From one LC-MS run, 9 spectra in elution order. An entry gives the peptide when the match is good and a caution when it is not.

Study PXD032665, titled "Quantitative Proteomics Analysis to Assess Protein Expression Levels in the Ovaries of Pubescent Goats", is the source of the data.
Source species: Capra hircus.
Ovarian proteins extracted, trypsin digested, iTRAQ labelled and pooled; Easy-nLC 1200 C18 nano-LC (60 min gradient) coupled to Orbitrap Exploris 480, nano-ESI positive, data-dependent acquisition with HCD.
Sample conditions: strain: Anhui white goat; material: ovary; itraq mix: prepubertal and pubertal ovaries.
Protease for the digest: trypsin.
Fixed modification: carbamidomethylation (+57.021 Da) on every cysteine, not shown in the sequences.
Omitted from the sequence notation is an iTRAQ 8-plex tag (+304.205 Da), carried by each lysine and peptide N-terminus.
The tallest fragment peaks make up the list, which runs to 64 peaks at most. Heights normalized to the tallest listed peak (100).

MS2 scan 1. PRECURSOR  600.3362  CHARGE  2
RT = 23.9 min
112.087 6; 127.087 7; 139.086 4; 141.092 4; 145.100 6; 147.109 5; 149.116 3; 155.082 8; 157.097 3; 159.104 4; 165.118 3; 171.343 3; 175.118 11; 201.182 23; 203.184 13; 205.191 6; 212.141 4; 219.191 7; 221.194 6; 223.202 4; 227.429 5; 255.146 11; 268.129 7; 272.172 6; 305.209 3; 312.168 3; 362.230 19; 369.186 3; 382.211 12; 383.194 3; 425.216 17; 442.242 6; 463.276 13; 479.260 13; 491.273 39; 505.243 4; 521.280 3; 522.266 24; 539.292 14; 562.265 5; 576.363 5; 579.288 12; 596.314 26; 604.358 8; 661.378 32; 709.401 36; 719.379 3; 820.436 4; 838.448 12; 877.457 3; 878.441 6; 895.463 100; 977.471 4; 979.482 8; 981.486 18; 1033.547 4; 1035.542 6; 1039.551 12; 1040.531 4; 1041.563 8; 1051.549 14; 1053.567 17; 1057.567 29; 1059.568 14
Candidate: GEIGPP[+15.9949]GPR [0.75]
Measured neutral mass: 1198.658 Da
Explained peaks: 175.118 -> y1 | 272.172 -> y2 | 442.242 -> y4 | 539.292 -> y5 | 596.314 -> y6 | 709.401 -> y7 | 838.448 -> y8 | 362.230 -> b1 | 491.273 -> b2 | 604.358 -> b3 | 661.378 -> b4 | 255.146 -> y2-NH3 | 312.168 -> y3-NH3 | 425.216 -> y4-NH3 | 522.266 -> y5-NH3 | 579.288 -> y6-NH3 | 820.436 -> y8-H2O | 463.276 -> a2 | 576.363 -> a3 | 127.087 -> int GP-CO | 155.082 -> int GP | 268.129 -> int GPP[+15.9949] | 112.087 -> imm(R-NH3) | 305.209 -> intact tag

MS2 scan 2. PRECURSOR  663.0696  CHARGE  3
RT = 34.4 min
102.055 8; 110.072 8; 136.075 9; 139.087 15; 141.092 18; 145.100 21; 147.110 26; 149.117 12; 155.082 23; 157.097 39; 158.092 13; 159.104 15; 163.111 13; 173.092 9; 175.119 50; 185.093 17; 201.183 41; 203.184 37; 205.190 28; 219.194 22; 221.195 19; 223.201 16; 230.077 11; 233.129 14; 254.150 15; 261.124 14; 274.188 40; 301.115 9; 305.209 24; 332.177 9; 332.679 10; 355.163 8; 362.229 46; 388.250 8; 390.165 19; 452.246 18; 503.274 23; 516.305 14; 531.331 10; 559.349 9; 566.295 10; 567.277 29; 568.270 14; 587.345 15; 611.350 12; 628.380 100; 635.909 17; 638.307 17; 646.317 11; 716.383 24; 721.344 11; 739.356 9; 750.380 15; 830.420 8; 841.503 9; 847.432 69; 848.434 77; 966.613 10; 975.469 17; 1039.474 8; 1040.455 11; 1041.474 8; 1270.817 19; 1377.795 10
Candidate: GPGAEPLKPGVLSR at M+1 [0.99]
Mods: only the fixed ones; Backbone bonds with an ion: 7 of 13; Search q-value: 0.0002; Species: Capra hircus; Measured neutral mass: 1986.187 Da (M+1 peak)
Explained peaks: 175.119 -> y1 | 531.331 -> y5 | 628.380 -> y6 | 1270.817 -> y9 | 635.909 -> y9²⁺ | 362.229 -> b1 | 516.305 -> b3 | 587.345 -> b4 | 716.383 -> b5 | 158.092 -> y1-NH3 | 611.350 -> y6-NH3 | 559.349 -> a4 | 254.150 -> int PGV | 355.163 -> int PGAE | 102.055 -> imm(E)

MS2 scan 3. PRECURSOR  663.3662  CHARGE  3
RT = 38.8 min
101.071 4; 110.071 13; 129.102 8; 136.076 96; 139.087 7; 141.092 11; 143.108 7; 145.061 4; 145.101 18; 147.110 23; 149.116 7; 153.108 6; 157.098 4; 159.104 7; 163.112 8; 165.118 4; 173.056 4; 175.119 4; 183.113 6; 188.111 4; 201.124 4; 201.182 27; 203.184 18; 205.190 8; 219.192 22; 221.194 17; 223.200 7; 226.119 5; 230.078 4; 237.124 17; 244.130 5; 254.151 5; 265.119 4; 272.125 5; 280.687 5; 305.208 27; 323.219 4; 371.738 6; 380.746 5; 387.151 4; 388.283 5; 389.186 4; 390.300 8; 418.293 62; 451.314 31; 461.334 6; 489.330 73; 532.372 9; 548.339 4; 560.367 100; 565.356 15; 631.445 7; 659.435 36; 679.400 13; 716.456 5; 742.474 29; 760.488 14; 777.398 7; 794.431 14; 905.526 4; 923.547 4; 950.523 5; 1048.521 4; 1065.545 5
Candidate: LAAVTYN[+0.9840]GVDNNK [0.90]
Mods: deamidation on N7; Backbone bonds with an ion: 11 of 12; Measured neutral mass: 1987.077 Da
Explained peaks: 451.314 -> y1 | 565.356 -> y2 | 679.400 -> y3 | 794.431 -> y4 | 950.523 -> y6 | 1065.545 -> y7 | 418.293 -> b1 | 489.330 -> b2 | 560.367 -> b3 | 659.435 -> b4 | 760.488 -> b5 | 923.547 -> b6 | 548.339 -> y2-NH3 | 777.398 -> y4-NH3 | 1048.521 -> y7-NH3 | 742.474 -> b5-H2O | 905.526 -> b6-H2O | 390.300 -> a1 | 461.334 -> a2 | 532.372 -> a3 | 129.102 -> int GV-CO | 145.061 -> int N[+0.9840]G-CO | 157.098 -> int GV | 173.056 -> int N[+0.9840]G | 183.113 -> int VT-H2O | 201.124 -> int VT | 230.078 -> int DN | 237.124 -> int TY-CO | 265.119 -> int TY | 387.151 -> int N[+0.9840]GVD | 136.076 -> imm(Y) | 305.208 -> intact tag

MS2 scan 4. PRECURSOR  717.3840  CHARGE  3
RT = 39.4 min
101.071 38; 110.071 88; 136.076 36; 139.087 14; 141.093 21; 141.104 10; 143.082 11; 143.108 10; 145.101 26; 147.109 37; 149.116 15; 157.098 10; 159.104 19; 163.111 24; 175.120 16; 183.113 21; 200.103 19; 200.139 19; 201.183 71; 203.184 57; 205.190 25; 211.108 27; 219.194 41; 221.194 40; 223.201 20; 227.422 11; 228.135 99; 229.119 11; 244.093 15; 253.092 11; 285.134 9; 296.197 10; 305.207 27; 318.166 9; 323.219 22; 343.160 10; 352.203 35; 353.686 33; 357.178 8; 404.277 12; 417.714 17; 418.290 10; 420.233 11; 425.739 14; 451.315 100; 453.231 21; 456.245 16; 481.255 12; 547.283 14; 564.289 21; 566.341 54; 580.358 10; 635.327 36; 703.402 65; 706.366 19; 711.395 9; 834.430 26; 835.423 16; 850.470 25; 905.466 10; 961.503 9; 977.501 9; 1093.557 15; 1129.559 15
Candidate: GSDAAQAAQYVAMEK at M+2 [0.98]
Mods: only the fixed ones; Backbone bonds with an ion: 8 of 14; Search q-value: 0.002; Measured neutral mass: 2149.130 Da (M+2 peak)
Explained peaks: 451.315 -> y1 | 580.358 -> y2 | 711.395 -> y3 | 564.289 -> b3 | 635.327 -> b4 | 706.366 -> b5 | 834.430 -> b6 | 905.466 -> b7 | 101.071 -> imm(Q) | 136.076 -> imm(Y)

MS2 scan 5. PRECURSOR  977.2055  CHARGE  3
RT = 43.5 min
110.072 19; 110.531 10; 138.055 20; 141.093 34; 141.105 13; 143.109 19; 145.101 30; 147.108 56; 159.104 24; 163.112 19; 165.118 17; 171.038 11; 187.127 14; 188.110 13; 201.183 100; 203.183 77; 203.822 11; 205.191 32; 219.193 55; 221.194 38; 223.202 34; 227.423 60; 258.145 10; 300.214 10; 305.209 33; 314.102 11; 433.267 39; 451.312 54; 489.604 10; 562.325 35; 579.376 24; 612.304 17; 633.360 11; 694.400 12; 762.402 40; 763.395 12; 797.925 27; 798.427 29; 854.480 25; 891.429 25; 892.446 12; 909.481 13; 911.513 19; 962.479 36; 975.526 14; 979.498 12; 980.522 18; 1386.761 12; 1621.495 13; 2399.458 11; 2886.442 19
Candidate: QEAEEAKEALLQASQDQK at M+1 [0.95]
Mods: only the fixed ones; Backbone bonds with an ion: 13 of 17; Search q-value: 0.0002; Species: Capra hircus; Measured neutral mass: 2928.595 Da (M+1 peak)
Explained peaks: 451.312 -> y1 | 579.376 -> y2 | 694.400 -> y3 | 909.481 -> y5 | 980.522 -> y6 | 433.267 -> b1 | 562.325 -> b2 | 633.360 -> b3 | 762.402 -> b4 | 891.429 -> b5 | 962.479 -> b6 | 797.925 -> b9²⁺ | 854.480 -> b10²⁺ | 892.446 -> y5-NH3 | 305.209 -> intact tag | 798.427 -> b9²⁺ iso1

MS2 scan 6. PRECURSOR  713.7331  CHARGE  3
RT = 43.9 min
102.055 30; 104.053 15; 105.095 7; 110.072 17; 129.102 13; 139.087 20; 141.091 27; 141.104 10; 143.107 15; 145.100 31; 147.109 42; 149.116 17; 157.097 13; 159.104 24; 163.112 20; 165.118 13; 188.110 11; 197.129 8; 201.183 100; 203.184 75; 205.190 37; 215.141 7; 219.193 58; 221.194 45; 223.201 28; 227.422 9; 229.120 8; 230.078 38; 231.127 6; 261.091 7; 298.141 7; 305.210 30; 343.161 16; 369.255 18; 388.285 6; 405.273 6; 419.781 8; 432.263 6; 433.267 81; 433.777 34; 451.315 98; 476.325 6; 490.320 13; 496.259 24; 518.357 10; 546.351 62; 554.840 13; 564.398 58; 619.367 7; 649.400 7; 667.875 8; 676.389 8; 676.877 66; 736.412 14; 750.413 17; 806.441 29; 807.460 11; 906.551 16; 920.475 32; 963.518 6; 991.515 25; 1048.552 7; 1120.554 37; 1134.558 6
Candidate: QIMENAEIN[+0.9840]NIIK [0.55] / QIMENAEINN[+0.9840]IIK [0.35]
Measured neutral mass: 2138.177 Da
Explained peaks for the leading candidate: 451.315 -> y1 | 564.398 -> y2 | 906.551 -> y5 | 433.267 -> b1 | 546.351 -> b2 | 806.441 -> b4 | 920.475 -> b5 | 991.515 -> b6 | 1120.554 -> b7 | 405.273 -> a1 | 518.357 -> a2 | 649.400 -> a3 | 963.518 -> a6 | 343.161 -> int IN[+0.9840]N | 102.055 -> imm(E) | 104.053 -> imm(M) | 305.210 -> intact tag

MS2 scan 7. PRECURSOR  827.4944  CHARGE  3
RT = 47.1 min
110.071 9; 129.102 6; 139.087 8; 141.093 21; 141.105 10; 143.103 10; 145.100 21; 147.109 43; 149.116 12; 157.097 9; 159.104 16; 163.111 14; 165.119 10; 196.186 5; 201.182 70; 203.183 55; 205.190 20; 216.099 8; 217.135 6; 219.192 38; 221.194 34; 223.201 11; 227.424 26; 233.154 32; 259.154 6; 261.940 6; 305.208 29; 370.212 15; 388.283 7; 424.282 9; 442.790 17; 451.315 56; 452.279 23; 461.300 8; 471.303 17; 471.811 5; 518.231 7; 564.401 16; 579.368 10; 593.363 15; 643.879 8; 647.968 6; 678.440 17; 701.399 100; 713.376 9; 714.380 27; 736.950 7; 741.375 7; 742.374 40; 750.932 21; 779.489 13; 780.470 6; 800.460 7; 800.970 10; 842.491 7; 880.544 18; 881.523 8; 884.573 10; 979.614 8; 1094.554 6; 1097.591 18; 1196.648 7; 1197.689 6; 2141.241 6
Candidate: FKGPFTDVVTTNLK at M+1 [0.99]
Mods: only the fixed ones; Backbone bonds with an ion: 12 of 13; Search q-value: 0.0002; Species: Capra hircus; Measured neutral mass: 2479.461 Da (M+1 peak)
Explained peaks: 451.315 -> y1 | 564.401 -> y2 | 678.440 -> y3 | 779.489 -> y4 | 880.544 -> y5 | 979.614 -> y6 | 452.279 -> b1 | 884.573 -> b2 | 442.790 -> b2²⁺ | 471.303 -> b3²⁺ | 593.363 -> b5²⁺ | 643.879 -> b6²⁺ | 701.399 -> b7²⁺ | 750.932 -> b8²⁺ | 800.460 -> b9²⁺ | 424.282 -> a1

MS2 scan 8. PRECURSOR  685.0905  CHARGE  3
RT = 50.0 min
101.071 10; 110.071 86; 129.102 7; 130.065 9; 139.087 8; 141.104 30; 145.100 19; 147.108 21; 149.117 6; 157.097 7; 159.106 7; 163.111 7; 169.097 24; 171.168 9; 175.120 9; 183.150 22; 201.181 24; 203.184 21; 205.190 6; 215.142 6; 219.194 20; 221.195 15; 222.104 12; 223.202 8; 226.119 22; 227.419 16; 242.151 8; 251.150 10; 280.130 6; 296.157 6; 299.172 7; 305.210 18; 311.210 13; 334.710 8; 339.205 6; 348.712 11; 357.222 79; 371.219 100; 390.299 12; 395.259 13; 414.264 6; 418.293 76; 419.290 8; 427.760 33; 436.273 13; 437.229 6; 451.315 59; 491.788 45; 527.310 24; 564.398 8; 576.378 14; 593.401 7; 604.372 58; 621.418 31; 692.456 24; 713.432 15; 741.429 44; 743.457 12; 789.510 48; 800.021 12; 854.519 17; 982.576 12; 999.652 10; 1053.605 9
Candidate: LWHLQAPLPAGIK at M+1 [0.99]
Mods: only the fixed ones; Backbone bonds with an ion: 11 of 12; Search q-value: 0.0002; Measured neutral mass: 2052.250 Da (M+1 peak)
Explained peaks: 451.315 -> y1 | 564.398 -> y2 | 621.418 -> y3 | 311.210 -> y3²⁺ | 692.456 -> y4 | 789.510 -> y5 | 395.259 -> y5²⁺ | 999.652 -> y7 | 418.293 -> b1 | 604.372 -> b2 | 741.429 -> b3 | 371.219 -> b3²⁺ | 854.519 -> b4 | 427.760 -> b4²⁺ | 982.576 -> b5 | 491.788 -> b5²⁺ | 1053.605 -> b6 | 527.310 -> b6²⁺ | 390.299 -> a1 | 576.378 -> a2 | 713.432 -> a3 | 169.097 -> int AP | 226.119 -> int PAG | 251.150 -> int HL | 437.229 -> int WHL | 101.071 -> imm(Q) | 110.071 -> imm(H) | 305.210 -> intact tag

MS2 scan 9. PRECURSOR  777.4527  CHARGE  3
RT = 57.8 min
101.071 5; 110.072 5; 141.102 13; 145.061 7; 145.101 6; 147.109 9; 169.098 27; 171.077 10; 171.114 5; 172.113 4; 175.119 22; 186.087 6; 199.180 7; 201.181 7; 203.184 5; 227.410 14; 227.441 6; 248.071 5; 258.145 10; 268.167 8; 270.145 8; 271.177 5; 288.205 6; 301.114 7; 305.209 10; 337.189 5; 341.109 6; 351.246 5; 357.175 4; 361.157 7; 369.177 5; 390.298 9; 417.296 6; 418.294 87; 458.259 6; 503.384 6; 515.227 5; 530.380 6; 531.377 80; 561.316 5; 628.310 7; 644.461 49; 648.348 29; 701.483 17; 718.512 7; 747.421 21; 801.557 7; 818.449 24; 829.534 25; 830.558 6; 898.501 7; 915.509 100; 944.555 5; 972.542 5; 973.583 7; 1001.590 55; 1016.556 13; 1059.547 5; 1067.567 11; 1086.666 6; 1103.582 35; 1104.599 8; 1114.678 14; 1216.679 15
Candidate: LIIGQN[+0.9840]GILSTPAVSCIIR [0.98]
Mods: deamidation on N6; Backbone bonds with an ion: 17 of 18; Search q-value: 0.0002; Measured neutral mass: 2329.336 Da
Explained peaks: 175.119 -> y1 | 288.205 -> y2 | 561.316 -> y4 | 648.348 -> y5 | 747.421 -> y6 | 818.449 -> y7 | 915.509 -> y8 | 458.259 -> y8²⁺ | 1016.556 -> y9 | 1103.582 -> y10 | 1216.679 -> y11 | 418.294 -> b1 | 531.377 -> b2 | 644.461 -> b3 | 701.483 -> b4 | 829.534 -> b5 | 944.555 -> b6 | 1001.590 -> b7 | 1114.678 -> b8 | 271.177 -> y2-NH3 | 390.298 -> a1 | 503.384 -> a2 | 141.102 -> int PA-CO | 169.098 -> int PA | 171.114 -> int IG | 186.087 -> int GQ | 248.071 -> int SC | 258.145 -> int AVS | 268.167 -> int PAV | 270.145 -> int TPA | 301.114 -> int GQN[+0.9840] | 357.175 -> int STPA | 515.227 -> int PAVSC | 628.310 -> int PAVSCI | 101.071 -> imm(Q) | 305.209 -> intact tag